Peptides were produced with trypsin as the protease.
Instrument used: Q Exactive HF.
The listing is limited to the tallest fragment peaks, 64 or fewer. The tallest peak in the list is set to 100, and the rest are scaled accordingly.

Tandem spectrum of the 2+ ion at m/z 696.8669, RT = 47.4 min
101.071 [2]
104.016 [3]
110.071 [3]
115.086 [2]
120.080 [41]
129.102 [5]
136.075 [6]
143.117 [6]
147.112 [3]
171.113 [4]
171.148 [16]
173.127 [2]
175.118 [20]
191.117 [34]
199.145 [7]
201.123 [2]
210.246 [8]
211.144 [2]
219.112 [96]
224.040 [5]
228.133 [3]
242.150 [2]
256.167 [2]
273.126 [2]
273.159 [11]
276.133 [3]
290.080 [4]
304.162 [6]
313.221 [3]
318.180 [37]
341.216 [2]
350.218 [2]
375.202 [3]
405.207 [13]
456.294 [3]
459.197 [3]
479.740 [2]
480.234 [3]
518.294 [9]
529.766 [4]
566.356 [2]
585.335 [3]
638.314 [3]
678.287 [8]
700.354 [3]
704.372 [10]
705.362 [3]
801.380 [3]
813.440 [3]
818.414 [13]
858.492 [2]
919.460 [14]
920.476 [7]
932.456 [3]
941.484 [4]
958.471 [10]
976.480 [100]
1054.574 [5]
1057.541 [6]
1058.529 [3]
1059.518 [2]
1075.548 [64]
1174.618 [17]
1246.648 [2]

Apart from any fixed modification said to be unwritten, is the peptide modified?
No.

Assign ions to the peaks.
[(175.118, "y1+"), (304.162, "y2+"), (405.207, "y3+"), (518.294, "y4+"), (704.372, "y5+"), (818.414, "y6+"), (919.460, "y7+"), (976.480, "y8+"), (1075.548, "y9+"), (1174.618, "y10+"), (219.112, "b2+"), (318.180, "b3+"), (801.380, "y6-NH3+"), (958.471, "y8-H2O+"), (479.740, "y8-H2O++"), (480.234, "y8-NH3++"), (1057.541, "y9-H2O+"), (1058.529, "y9-NH3+"), (529.766, "y9-NH3++"), (191.117, "a2+"), (143.117, "internal AV-CO"), (171.113, "internal AV"), (171.148, "internal VV-CO"), (199.145, "internal VV"), (256.167, "internal VVG"), (459.197, "internal GTNW"), (120.080, "Imm-F")]

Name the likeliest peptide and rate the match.
FAVVGTNWITER
Chance of being right: 0.99
Could also be: n/a

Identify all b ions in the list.
b2 and b3.

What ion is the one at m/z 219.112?
Peak at m/z 219.112, assigned b2+: the first 2 residues (FA), charge 1+.

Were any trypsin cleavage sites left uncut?
It has none.